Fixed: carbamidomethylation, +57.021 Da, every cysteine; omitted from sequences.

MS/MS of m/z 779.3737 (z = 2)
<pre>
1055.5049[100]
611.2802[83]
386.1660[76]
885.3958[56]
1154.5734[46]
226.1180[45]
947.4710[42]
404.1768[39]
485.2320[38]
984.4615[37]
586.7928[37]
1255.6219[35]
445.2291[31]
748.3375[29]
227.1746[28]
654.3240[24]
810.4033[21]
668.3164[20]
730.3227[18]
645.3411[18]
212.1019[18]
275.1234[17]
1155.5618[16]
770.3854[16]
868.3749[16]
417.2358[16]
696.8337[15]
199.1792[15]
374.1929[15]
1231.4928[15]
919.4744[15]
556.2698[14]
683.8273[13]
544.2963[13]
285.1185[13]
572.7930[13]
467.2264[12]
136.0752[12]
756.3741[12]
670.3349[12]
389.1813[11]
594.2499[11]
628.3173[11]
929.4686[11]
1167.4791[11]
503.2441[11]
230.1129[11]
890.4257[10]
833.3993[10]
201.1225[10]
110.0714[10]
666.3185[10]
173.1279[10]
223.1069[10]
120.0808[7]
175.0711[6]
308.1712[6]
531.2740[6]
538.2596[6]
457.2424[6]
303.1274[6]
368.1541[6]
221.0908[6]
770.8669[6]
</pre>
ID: SSQTVAVHHPQYGF (prob. 99%)
Mods: none
Calculated monoisotopic mass: 1556.7372 Da
Cleavages seen: 11 of 13
Observed mass: 1556.733 Da
Order taken from the database: P10-Q11
Peak labels:
<pre>
1055.5049[100] (y9)
611.2802[83] (y5)
386.1660[76] (y3)
885.3958[56] (y7)
1154.5734[46] (y10)
226.1180[45] (int. PQ)
947.4710[42] (b9)
404.1768[39] (b4)
485.2320[38] (b5-18)
984.4615[37] (y8)
586.7928[37] (b11^2)
1255.6219[35] (y11)
445.2291[31] (int. AVHH)
748.3375[29] (y6)
227.1746[28] (?)
654.3240[24] (?)
810.4033[21] (b8)
668.3164[20] (b12^2)
730.3227[18] (?)
645.3411[18] (?)
212.1019[18] (int. QT-18)
275.1234[17] (int. HH)
1155.5618[16] (b11-17)
770.3854[16] (?)
868.3749[16] (y7-17)
417.2358[16] (?)
696.8337[15] (b13^2)
199.1792[15] (?)
374.1929[15] (int. VHH)
1231.4928[15] (?)
919.4744[15] (a9)
556.2698[14] (b6-18)
683.8273[13] (y12-17^2)
544.2963[13] (?)
285.1185[13] (b3-18)
572.7930[13] (?)
467.2264[12] (?)
136.0752[12] (imm. Y)
756.3741[12] (?)
670.3349[12] (?)
389.1813[11] (int. PQY)
594.2499[11] (y5-17)
628.3173[11] (y11^2)
929.4686[11] (b9-18)
1167.4791[11] (?)
503.2441[11] (b5)
230.1129[11] (int. QT)
890.4257[10] (?)
833.3993[10] (?)
201.1225[10] (int. TV)
110.0714[10] (imm. H)
666.3185[10] (?)
173.1279[10] (int. TV-28)
223.1069[10] (y2)
120.0808[7] (imm. F)
175.0711[6] (b2)
308.1712[6] (int. AVH)
531.2740[6] (?)
538.2596[6] (?)
457.2424[6] (?)
303.1274[6] (b3)
368.1541[6] (?)
221.0908[6] (int. YG)
770.8669[6] (parent-17^2)
</pre>

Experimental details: Origin (species): Homo sapiens. Ions fragmented via HCD.